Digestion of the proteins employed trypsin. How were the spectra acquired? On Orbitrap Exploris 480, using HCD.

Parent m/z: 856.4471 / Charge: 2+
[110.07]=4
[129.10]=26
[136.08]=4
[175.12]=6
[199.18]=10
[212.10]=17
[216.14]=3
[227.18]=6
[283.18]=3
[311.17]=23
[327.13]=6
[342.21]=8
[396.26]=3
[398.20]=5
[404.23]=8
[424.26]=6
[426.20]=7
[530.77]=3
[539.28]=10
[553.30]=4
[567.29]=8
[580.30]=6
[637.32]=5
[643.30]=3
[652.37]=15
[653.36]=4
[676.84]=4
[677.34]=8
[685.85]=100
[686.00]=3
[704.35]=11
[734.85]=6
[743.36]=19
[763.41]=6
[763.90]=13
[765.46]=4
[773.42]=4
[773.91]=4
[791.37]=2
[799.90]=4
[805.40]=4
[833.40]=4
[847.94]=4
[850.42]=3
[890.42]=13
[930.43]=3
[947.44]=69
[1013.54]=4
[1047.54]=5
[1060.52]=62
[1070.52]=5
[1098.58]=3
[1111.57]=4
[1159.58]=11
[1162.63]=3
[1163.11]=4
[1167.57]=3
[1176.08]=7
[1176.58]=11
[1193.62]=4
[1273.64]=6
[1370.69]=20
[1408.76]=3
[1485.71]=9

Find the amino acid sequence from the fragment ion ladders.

The precursor appears at m/z 856.4471 with charge 2+; its neutral mass is 1710.880 Da.

y series read C-terminus first; origin at water plus a proton (19.018):
y1 175.12: +156.10 = R
y(n) 404.23: +229.11 = perhaps Q + T (order unknown)
y(n) 567.29: +163.06 = Y
y(n) 704.35: +137.06 = H
y(n) 833.40: +129.05 = E
y(n) 890.42: +57.02 = G
y(n) 947.44: +57.02 = G
y(n) 1060.52: +113.08 = L/I
y(n) 1159.58: +99.06 = V
y(n) 1273.64: +114.06 = N
y(n) 1370.69: +97.05 = P
y(n) 1485.71: +115.02 = D
From the end of the y ladder to the whole peptide (MH+): 226.18 = tentatively L/I + L/I

We read the b series from the N-terminus, starting from a proton (1.007):
b2 227.18: +226.17 = tentatively L/I + L/I
b3 342.21: +115.03 = D
b5 553.30: +211.09 = perhaps N + P (order unknown)
b6 652.37: +99.07 = V
b7 765.46: +113.09 = L/I

Combined: [226.17 Da]DPNVLGGEHY[229.11 Da]R. These steps give only the mass of each gap. Each L may be isoleucine.

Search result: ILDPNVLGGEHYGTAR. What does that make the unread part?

226.17: IL, 226.168 by calculation
229.11: GTA, 229.106 by calculation
Total: 1710.869 Da calculated, 1710.880 Da from the precursor.

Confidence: 99%
Peak labels: 110.07 (immonium H); 136.08 (immonium Y); 175.12 (y1); 199.18 (a2); 212.10 (internal PN); 227.18 (b2); 311.17 (internal PNV); 327.13 (internal DPN); 342.21 (b3); 404.23 (y4); 424.26 (internal PNVL); 426.20 (internal DPNV); 530.77 (y10++); 553.30 (b5); 567.29 (y5); 580.30 (y11++); 637.32 (y12++); 652.37 (b6); 676.84 (y13-H2O++); 677.34 (y13-NH3++); 685.85 (y13++); 704.35 (y6); 734.85 (y14-NH3++); 743.36 (y14++); 765.46 (b7); 799.90 (y15++); 833.40 (y7); 890.42 (y8); 947.44 (y9); 1060.52 (y10); 1159.58 (y11); 1273.64 (y12); 1370.69 (y13); 1485.71 (y14)